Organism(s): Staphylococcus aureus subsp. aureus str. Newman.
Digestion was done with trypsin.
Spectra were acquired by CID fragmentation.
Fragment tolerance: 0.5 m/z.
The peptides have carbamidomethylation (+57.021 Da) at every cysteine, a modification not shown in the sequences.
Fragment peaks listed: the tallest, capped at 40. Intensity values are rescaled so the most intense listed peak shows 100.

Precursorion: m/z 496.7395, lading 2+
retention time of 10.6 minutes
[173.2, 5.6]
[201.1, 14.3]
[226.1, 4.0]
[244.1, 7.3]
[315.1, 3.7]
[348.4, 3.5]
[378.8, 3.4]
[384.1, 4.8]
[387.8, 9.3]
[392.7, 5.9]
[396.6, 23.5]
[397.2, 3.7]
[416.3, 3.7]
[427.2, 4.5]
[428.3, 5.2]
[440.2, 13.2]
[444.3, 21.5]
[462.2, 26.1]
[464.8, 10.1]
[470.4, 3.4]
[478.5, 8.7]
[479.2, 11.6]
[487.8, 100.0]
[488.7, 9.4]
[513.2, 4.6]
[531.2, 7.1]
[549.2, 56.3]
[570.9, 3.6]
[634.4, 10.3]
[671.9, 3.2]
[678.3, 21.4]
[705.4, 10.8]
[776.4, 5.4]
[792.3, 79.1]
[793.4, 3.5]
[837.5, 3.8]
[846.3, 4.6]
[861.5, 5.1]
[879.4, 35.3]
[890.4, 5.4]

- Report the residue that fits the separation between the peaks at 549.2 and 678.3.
  Between the peaks lies a gap of 129.1, matching glutamate (E), for which the residue mass is 129.0.

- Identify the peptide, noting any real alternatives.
  ISNESPM[+15.9949]AK, very strong, 99%

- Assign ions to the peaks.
  173.2 → a2
201.1 → b2
315.1 → b3
387.8 → y7-H2O^2
396.6 → y7^2
416.3 → a4
427.2 → b4-NH3
440.2 → y8^2
444.3 → b4
462.2 → y4
487.8 → p-H2O^2
513.2 → b5-H2O
549.2 → y5
678.3 → y6
792.3 → y7
793.4 → y7 iso1
846.3 → b8
861.5 → y8-H2O
879.4 → y8

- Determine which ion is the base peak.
  The peak at m/z 487.8 belongs to p-H2O^2, i.e. the whole peptide after loss of water.

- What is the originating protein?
  Transcription elongation factor GreA (greA, A6QHF1), residues 121 to 129.